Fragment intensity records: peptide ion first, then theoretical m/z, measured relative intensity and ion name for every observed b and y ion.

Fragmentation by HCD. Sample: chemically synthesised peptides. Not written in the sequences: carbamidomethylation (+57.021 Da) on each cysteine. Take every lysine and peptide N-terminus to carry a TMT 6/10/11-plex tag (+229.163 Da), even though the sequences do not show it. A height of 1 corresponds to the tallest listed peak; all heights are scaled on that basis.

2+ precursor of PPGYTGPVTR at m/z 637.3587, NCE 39
```
175.119 [1.000] y(1)
276.167 [0.100] y(2)
327.223 [0.090] b(1)
472.288 [0.080] y(4)
474.251 [0.040] y(9)(2+)
481.297 [0.140] b(3)
529.309 [0.180] y(5)
630.357 [0.140] y(6)
644.361 [0.250] b(4)
745.408 [0.180] b(5)
793.420 [0.060] y(7)
802.430 [0.600] b(6)
850.442 [0.120] y(8)
899.482 [0.030] b(7)
947.495 [0.730] y(9)
998.551 [0.130] b(8)
```

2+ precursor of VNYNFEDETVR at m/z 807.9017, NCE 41
```
175.119 [1.000] y(1)
274.187 [0.200] y(2)
329.239 [0.490] b(1)
375.235 [0.350] y(3)
443.282 [0.650] b(2)
504.278 [0.810] y(4)
606.345 [0.280] b(3)
619.305 [0.200] y(5)
720.388 [0.580] b(4)
748.347 [0.050] y(6)
867.456 [0.160] b(5)
895.416 [0.090] y(7)
996.499 [0.080] b(6)
1009.458 [0.080] y(8)
1111.526 [0.260] b(7)
1172.522 [0.080] y(9)
1240.568 [0.070] b(8)
1286.565 [0.120] y(10)
1440.684 [0.050] b(10)
```

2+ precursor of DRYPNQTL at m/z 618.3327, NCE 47
```
132.102 [0.613] y(1)
233.150 [0.355] y(2)
345.197 [1.000] b(1)
361.208 [0.064] y(3)
381.211 [0.161] b(4)(2+)
438.232 [0.677] b(5)(2+)
501.298 [0.613] b(2)
502.262 [0.226] b(6)(2+)
552.785 [0.064] b(7)(2+)
572.304 [0.193] y(5)
664.362 [0.064] b(3)
735.367 [0.097] y(6)
761.414 [0.097] b(4)
875.457 [0.355] b(5)
891.468 [0.226] y(7)
```

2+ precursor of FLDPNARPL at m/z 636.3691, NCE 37
```
229.155 [0.220] y(2)
377.239 [0.170] b(1)
385.256 [0.020] y(3)
456.293 [0.020] y(4)
490.323 [0.100] b(2)
522.295 [0.130] b(7)(2+)
605.350 [1.000] b(3)
667.389 [0.970] y(6)
702.402 [0.020] b(4)
782.416 [0.020] y(7)
816.445 [0.040] b(5)
887.482 [0.020] b(6)
895.500 [0.020] y(8)
1043.583 [0.010] b(7)
```

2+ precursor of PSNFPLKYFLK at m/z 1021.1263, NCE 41
```
376.276 [0.780] y(1)
414.255 [0.290] b(2)
489.360 [0.260] y(2)
528.298 [1.000] b(3)
621.884 [0.150] b(7)(2+)
636.428 [0.300] y(3)
675.366 [0.710] b(4)
683.947 [0.150] y(7)(2+)
703.416 [0.130] b(8)(2+)
757.481 [0.040] y(8)(2+)
772.419 [0.100] b(5)
776.950 [0.090] b(9)(2+)
799.492 [0.410] y(4)
885.503 [0.260] b(6)
1156.749 [0.230] y(5)
1242.761 [0.290] b(7)
1269.833 [0.040] y(6)
1366.886 [0.420] y(7)
1405.824 [0.140] b(8)
1513.955 [0.050] y(8)
1552.893 [0.100] b(9)
```

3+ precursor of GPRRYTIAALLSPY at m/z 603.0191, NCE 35
```
182.081 [0.040] y(1)
279.134 [1.000] y(2)
366.166 [0.100] y(3)
537.325 [0.010] b(7)(2+)
572.843 [0.060] b(8)(2+)
608.362 [0.320] b(9)(2+)
634.356 [0.020] y(11)(2+)
664.904 [0.490] b(10)(2+)
721.446 [0.280] b(11)(2+)
764.962 [0.210] b(12)(2+)
```

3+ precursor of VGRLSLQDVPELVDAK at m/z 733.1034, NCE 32
```
376.276 [0.100] y(1)
447.313 [0.350] y(2)
500.797 [0.150] y(7)(2+)
549.827 [1.000] b(8)(2+)
550.332 [0.650] y(8)(2+)
562.340 [0.300] y(3)
599.361 [0.400] b(9)(2+)
661.408 [0.200] y(4)
712.409 [0.250] b(11)(2+)
768.951 [0.150] b(12)(2+)
774.492 [0.100] y(5)
818.485 [0.100] b(13)(2+)
875.999 [0.150] b(14)(2+)
903.535 [0.050] y(6)
1000.588 [0.350] y(7)
1098.647 [0.150] b(8)
1099.656 [0.200] y(8)
1197.715 [0.150] b(9)
```

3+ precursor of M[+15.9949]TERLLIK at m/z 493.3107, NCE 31
```
245.184 [0.060] y(2)(2+)
301.726 [0.020] y(3)(2+)
358.268 [0.010] y(4)(2+)
376.276 [0.690] y(1)
377.206 [0.030] b(1)
382.202 [0.300] b(4)(2+)
436.318 [0.460] y(5)(2+)
438.744 [0.030] b(5)(2+)
478.253 [0.030] b(2)
489.360 [0.600] y(2)
495.286 [0.060] b(6)(2+)
500.839 [1.000] y(6)(2+)
551.363 [0.240] y(7)(2+)
602.444 [0.260] y(3)
607.296 [0.070] b(3)
715.528 [0.240] y(4)
1102.649 [0.020] b(7)
```

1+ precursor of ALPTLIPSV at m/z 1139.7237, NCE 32
```
301.207 [0.380] b(1)
302.171 [0.110] y(3)
414.291 [0.980] b(2)
415.255 [0.020] y(4)
511.344 [0.030] b(3)
612.392 [0.340] b(4)
725.476 [1.000] b(5)
726.440 [0.020] y(7)
838.560 [0.640] b(6)
```

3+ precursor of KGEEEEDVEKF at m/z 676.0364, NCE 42
```
166.086 [0.020] y(1)
294.218 [0.060] b(1)(2+)
322.728 [0.060] b(2)(2+)
387.250 [0.310] b(3)(2+)
451.771 [0.260] b(4)(2+)
516.292 [0.210] b(5)(2+)
523.344 [0.320] y(2)
580.814 [0.150] b(6)(2+)
587.428 [0.110] b(1)
638.327 [1.000] b(7)(2+)
644.450 [0.030] b(2)
652.387 [0.200] y(3)
687.861 [0.070] b(8)(2+)
751.455 [0.190] y(4)
752.383 [0.030] b(9)(2+)
773.492 [0.070] b(3)
866.482 [0.090] y(5)
902.535 [0.040] b(4)
995.525 [0.040] y(6)
1031.577 [0.040] b(5)
1124.567 [0.030] y(7)
1160.620 [0.030] b(6)
1253.610 [0.010] y(8)
1275.647 [0.190] b(7)
1374.715 [0.020] b(8)
1439.674 [0.020] y(10)
1503.758 [0.020] b(9)
```

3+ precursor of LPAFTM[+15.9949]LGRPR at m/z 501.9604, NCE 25
```
175.119 [0.180] y(1)
243.151 [0.060] y(4)(2+)
272.172 [0.220] y(2)
299.693 [0.060] y(5)(2+)
343.254 [0.560] b(1)
373.211 [0.110] y(6)(2+)
423.734 [0.120] y(7)(2+)
485.294 [0.290] y(4)
511.344 [0.400] b(3)
581.313 [1.000] y(10)(2+)
598.378 [0.160] y(5)
616.855 [0.360] b(9)(2+)
658.413 [0.470] b(4)
665.381 [0.170] b(10)(2+)
759.460 [0.260] b(5)
906.496 [0.140] b(6)
```

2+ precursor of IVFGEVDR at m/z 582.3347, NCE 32
```
175.119 [1.000] y(1)
290.146 [0.030] y(2)
343.254 [0.450] b(1)
389.214 [0.250] y(3)
442.323 [0.280] b(2)
518.257 [0.010] y(4)
575.278 [0.090] y(5)
589.391 [0.160] b(3)
646.413 [0.110] b(4)
722.347 [0.140] y(6)
775.455 [0.380] b(5)
821.415 [0.320] y(7)
874.524 [0.100] b(6)
989.551 [0.410] b(7)
```